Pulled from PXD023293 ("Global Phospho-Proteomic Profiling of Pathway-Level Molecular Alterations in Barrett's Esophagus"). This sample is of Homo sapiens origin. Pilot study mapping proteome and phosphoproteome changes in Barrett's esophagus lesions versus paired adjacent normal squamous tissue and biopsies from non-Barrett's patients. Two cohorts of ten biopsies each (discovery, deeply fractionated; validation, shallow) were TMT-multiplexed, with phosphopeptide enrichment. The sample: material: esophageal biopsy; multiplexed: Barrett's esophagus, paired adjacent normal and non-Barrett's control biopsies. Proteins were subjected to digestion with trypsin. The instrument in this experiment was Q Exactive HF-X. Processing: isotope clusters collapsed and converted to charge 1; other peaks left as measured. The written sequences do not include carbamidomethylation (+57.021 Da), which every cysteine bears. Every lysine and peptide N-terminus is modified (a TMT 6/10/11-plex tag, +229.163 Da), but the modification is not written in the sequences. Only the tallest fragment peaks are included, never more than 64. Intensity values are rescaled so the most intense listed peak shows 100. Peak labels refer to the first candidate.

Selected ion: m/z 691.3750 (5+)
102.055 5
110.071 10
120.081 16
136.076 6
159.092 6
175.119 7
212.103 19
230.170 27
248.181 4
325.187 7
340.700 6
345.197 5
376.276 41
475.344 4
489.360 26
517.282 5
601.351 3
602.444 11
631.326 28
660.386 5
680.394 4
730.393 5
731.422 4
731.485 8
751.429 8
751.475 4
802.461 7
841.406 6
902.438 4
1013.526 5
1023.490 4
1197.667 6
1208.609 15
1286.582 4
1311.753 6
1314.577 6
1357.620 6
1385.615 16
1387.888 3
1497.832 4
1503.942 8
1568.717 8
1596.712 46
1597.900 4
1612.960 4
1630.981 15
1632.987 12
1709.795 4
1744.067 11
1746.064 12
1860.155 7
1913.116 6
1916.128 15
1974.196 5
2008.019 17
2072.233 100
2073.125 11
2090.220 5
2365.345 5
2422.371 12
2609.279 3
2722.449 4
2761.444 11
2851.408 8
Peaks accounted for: no ion series assigned
Proposed peptides: no confident match